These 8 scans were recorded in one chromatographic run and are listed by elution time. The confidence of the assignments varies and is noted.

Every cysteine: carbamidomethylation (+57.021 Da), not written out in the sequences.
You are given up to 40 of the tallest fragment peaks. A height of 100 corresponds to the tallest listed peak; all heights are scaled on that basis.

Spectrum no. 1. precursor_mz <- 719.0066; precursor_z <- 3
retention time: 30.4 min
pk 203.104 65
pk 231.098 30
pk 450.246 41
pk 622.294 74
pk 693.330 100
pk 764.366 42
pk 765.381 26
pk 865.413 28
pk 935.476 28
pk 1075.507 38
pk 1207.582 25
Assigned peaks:
ion	m/z
y4	450.25
y6	622.29
y7	693.33
y8	764.37
y9	865.41
Peptide: FPHHENELAQSTAAGDGFAR, high, 90%
Precursor mass error: +4.7 ppm

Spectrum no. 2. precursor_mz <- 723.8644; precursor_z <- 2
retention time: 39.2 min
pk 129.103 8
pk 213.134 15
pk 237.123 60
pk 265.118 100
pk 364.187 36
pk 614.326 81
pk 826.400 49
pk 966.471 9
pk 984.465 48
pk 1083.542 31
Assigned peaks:
ion	m/z
y6	614.33
y8	826.40
y10	984.47
y11	1083.54
b2	265.12
b3	364.19
y10-H2O	966.47
a2	237.12
Peptide: TYVVGTPDPAAAER, high, 90%
Precursor mass error: -0.6 ppm

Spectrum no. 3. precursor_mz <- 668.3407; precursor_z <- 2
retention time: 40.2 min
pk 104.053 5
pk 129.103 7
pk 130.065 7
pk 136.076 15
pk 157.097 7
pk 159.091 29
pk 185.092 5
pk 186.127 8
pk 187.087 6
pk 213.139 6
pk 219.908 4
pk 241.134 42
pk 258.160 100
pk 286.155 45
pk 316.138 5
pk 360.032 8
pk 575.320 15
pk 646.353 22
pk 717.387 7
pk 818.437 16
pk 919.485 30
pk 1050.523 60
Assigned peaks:
ion	m/z
y7	575.32
y8	646.35
y9	717.39
y10	818.44
y11	919.49
y12	1050.52
b2	286.16
y1-H2O	129.10
a2	258.16
immonium M	104.05
immonium W	159.09
Peptide: WVMTTAAGGGASVK, moderate, 75%; or WVMTTAAGGGGTVK, very low, 10%

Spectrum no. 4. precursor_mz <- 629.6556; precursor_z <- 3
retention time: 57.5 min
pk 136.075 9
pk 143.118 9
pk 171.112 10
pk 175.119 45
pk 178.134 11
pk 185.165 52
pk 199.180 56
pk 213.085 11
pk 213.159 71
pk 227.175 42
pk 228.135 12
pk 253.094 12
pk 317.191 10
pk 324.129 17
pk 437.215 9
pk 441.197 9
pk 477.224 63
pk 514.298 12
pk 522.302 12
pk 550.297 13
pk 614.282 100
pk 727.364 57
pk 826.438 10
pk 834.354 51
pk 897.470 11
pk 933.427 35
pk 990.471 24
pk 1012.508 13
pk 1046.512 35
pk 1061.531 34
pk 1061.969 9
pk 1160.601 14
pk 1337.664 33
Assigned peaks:
ion	m/z
y1	175.12
y3	317.19
y4	477.22
y5	614.28
y6	727.36
y7	826.44
y8	897.47
y9	1012.51
y12	1337.66
b2	227.18
b5	550.30
b9	990.47
b10	1061.53
b11	1160.60
a2	199.18
a5	522.30
internal-AV-CO	143.12
internal-AV	171.11
internal-VI-CO	185.17
internal-PD	213.09
internal-VI	213.16
internal-DH	253.09
internal-ADH	324.13
internal-LADH	437.22
internal-PDID	441.20
Peptide: LLADHPDIDAVIHCAAR, high, 90%
Precursor mass error: -1.0 ppm

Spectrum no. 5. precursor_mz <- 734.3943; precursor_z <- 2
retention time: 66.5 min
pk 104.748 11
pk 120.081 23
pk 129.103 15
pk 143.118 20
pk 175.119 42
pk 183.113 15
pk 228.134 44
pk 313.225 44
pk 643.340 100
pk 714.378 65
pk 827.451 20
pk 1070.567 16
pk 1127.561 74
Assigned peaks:
ion	m/z
y1	175.12
y5	643.34
y6	714.38
y10	1127.56
b3	228.13
a2	143.12
Peptide: LGGIGDQLAPEIER, very high, 99%
Precursor mass error: +0.8 ppm

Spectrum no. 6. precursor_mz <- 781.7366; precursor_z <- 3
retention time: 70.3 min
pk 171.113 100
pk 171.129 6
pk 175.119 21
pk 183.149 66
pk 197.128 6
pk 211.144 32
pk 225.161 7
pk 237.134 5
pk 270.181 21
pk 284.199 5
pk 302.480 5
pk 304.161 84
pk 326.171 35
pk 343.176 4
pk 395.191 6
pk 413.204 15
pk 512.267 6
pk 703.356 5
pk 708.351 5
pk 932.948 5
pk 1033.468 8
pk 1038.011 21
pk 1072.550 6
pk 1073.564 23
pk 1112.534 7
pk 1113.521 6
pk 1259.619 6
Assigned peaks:
ion	m/z
y1	175.12
y2	304.16
y5	703.36
y12^2	708.35
b2	171.11
b3	270.18
y5-H2O^2	343.18
internal-PL-CO	183.15
internal-VP	197.13
internal-PL	211.14
internal-PLD	326.17
internal-PLDS	413.20
Peptide: AVVPLDSVFPQGVTTEQRDER, high, 90%
Precursor mass error: +0.6 ppm

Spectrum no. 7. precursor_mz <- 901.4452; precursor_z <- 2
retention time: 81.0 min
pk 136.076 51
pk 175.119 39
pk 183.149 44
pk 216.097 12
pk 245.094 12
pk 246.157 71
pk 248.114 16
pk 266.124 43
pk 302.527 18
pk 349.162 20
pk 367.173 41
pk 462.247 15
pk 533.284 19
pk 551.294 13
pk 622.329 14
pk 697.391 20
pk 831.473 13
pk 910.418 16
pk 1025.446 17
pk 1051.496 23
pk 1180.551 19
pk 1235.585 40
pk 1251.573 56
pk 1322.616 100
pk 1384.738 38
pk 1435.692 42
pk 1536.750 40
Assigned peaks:
ion	m/z
y1	175.12
y2	246.16
y9	1051.50
y10	1180.55
y11	1251.57
y12	1322.62
y13	1435.69
y14	1536.75
b3	266.12
b4	367.17
b6	551.29
b7	622.33
b3-H2O	248.11
b4-H2O	349.16
b5-H2O	462.25
b6-H2O	533.28
Peptide: GAHTLAAEATELFEDAR, high, 90%
Precursor mass error: +6.4 ppm

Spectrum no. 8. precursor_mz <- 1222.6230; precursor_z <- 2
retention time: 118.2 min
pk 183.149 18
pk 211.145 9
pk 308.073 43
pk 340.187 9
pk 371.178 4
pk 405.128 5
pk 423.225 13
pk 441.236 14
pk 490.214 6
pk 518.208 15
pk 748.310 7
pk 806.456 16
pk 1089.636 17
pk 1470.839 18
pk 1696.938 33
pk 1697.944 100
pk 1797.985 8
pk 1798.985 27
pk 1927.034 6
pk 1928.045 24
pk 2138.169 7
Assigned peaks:
ion	m/z
y8	806.46
y11	1089.64
y15	1470.84
y17	1696.94
y18	1797.99
y19	1927.03
b2	308.07
b3	405.13
b4	518.21
b6	748.31
a4	490.21
internal-PI-CO	183.15
internal-PI	211.15
internal-PIE	340.19
internal-PIET	441.24
Peptide: M[Oxidation]CPIETPEGPNIGLIGALATFAR, high, 90%
Precursor mass error: +3.1 ppm

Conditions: Sample: Microbacterium sp. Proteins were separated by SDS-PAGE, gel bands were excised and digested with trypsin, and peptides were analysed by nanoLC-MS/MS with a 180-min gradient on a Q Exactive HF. Sample details: strain: HG3. Proteins were subjected to digestion with trypsin. Instrument: Q Exactive HF.